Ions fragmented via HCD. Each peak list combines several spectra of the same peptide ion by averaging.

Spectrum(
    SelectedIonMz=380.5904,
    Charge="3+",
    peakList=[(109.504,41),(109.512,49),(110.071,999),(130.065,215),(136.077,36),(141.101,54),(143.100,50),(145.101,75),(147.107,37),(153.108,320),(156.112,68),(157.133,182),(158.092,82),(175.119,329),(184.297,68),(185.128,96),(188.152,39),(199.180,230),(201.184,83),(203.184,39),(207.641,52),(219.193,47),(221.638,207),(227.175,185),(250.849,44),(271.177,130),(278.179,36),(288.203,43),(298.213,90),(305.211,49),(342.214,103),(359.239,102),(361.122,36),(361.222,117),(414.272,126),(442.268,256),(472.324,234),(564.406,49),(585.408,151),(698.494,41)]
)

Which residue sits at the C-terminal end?
It is arginine (R).

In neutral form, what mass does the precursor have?
The value is 1138.749 Da, the product of (m/z − 1.00728) and 3.

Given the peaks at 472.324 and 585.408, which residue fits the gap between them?
Here the gap is 113.084, a match for leucine or isoleucine (L/I) with its residue mass of 113.084.

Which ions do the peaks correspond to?
110.071 immonium H; 157.133 LA-CO internal; 158.092 y1-NH3; 175.119 y1; 185.128 LA internal; 199.180 LL-CO internal; 221.638 b1²⁺; 227.175 LL internal; 271.177 y2-NH3; 278.179 b2²⁺; 288.203 y2; 298.213 LLA internal; 305.211 intact tag; 342.214 y3-NH3; 359.239 y3; 414.272 a1; 442.268 b1; 472.324 y4; 585.408 y5; 698.494 y6

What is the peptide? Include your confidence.
(itraq8)-HLLLAIR (99%)

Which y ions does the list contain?
y1, y2, y3, y4, y5 and y6.

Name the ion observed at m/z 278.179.
The ion observed at m/z 278.179 is b2²⁺. It represents the first 2 residues (HL), charge 2+.